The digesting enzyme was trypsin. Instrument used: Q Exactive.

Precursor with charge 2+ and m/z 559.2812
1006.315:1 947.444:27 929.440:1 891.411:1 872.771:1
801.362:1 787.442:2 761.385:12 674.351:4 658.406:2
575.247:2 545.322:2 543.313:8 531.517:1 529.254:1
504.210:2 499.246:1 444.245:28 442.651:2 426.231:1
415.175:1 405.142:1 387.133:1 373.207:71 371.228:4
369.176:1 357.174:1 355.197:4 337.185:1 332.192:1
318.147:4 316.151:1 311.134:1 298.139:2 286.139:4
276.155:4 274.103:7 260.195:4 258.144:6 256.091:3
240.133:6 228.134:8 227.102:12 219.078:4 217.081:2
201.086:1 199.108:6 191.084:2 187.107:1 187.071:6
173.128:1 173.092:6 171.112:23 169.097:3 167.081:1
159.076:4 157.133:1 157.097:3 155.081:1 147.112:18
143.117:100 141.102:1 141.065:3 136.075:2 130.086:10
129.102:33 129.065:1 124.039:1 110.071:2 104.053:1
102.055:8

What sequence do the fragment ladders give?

Precursor m/z 559.2812, charge 2+, neutral mass 1116.548 Da.

y ions in order from the C-terminus, measured from water plus a proton (19.018):
y1 147.112: +128.094 = K
y2 276.155: +129.043 = E
y3 373.207: +97.052 = P
y4 444.245: +71.038 = A
y5 543.313: +99.068 = V
y6 674.351: +131.038 = M
y7 761.385: +87.034 = S
y9 947.444: +186.059 = possibly A + D, or E + G
Step from the last y ion to MH+: 170.11 = possibly A + V, or G + L/I

For the b series, read from the N-terminus and start from a proton (1.007):
b2 171.112: +170.105 = possibly A + V, or G + L/I
b3 228.134: +57.022 = G
b4 357.174: +129.040 = E
b6 575.247: +218.073 = possibly A + M(+15.99), or M + S

That gives <gap 170.105>GESMVAPEK; these steps do not settle the rest.

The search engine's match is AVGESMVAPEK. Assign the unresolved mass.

AV accounts for the 170.105 gap (calc. 170.106).
Its calculated mass is 1116.549 Da, and the precursor gives 1116.548.

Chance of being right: 99%
Peak assignments:
a2: 143.12
y3: 373.21
y1-H2O: 129.10
y4: 444.25
y9: 947.44
b2: 171.11
y1: 147.11
internal-PE: 227.10
y7: 761.39
y1-NH3: 130.09
y5: 543.31
b3: 228.13
imm. E: 102.06
internal-GES: 274.10
internal-GE: 187.07
internal-PE-CO: 199.11
y2-H2O: 258.14
y3-H2O: 355.20
internal-SM: 219.08
y2: 276.16
internal-SMV: 318.15
internal-VGE: 286.14
y6: 674.35
internal-GE-CO: 159.08
internal-VG: 157.10
internal-GES-H2O: 256.09
internal-AP: 169.10
internal-APE: 298.14
b6: 575.25
internal-SM-CO: 191.08
internal-ES: 217.08
y9-H2O: 929.44
internal-GESM: 405.14
imm. M: 104.05
internal-AP-CO: 141.10
b4: 357.17
y4-H2O: 426.23